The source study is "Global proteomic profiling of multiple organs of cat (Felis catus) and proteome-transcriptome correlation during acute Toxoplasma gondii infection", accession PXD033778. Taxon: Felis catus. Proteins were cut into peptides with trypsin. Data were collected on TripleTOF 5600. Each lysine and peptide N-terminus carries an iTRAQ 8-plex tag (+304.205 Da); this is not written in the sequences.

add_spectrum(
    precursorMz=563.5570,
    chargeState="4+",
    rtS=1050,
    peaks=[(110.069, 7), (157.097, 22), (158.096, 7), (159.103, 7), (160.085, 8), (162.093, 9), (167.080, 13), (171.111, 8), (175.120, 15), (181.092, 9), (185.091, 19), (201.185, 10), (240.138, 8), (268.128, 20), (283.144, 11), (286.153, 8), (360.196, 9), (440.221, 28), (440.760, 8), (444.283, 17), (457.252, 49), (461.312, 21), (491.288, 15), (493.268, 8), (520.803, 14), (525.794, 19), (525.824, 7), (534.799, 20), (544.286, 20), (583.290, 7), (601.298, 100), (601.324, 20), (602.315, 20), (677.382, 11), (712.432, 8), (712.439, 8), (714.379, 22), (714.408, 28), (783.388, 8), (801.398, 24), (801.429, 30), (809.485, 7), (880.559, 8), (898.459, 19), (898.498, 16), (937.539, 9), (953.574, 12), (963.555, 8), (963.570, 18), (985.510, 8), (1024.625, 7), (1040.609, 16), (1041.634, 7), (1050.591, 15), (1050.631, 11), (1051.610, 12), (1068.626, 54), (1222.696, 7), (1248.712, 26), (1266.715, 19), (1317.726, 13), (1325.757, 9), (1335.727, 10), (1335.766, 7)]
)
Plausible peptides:
#1 RPPGPATSPTSPSLGSPGQR, probability 99%
Modified residues: only the fixed ones | Calculated monoisotopic mass: 2250.2023 Da | Share of listed intensity explained: 62% | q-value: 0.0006 | Protein match: 1-phosphatidylinositol 4,5-bisphosphate phosphodiesterase (PLCB3, A0ABI8ANY7) | Precursor neutral mass: 2250.199 Da
Marked peaks: 175.120 -> y1, 360.196 -> y3, 457.252 -> y4, 544.286 -> y5, 601.298 -> y6, 714.379 -> y7, 801.429 -> y8, 898.459 -> y9, 985.510 -> y10, 461.312 -> b1, 712.439 -> b4, 809.485 -> b5, 491.288 -> b7++, 1068.626 -> b8, 534.799 -> b8++, 1266.715 -> b10, 677.382 -> b11++, 286.153 -> y2-NH3, 440.221 -> y4-NH3, 583.290 -> y6-H2O, 963.570 -> b7-H2O, 1050.591 -> b8-H2O, 525.794 -> b8-H2O++, 1248.712 -> b10-H2O, 1335.727 -> b11-H2O, 1040.609 -> a8, 157.097 -> internal-SP-CO, 167.080 -> internal-SP-H2O, 171.111 -> internal-LG, 185.091 -> internal-SP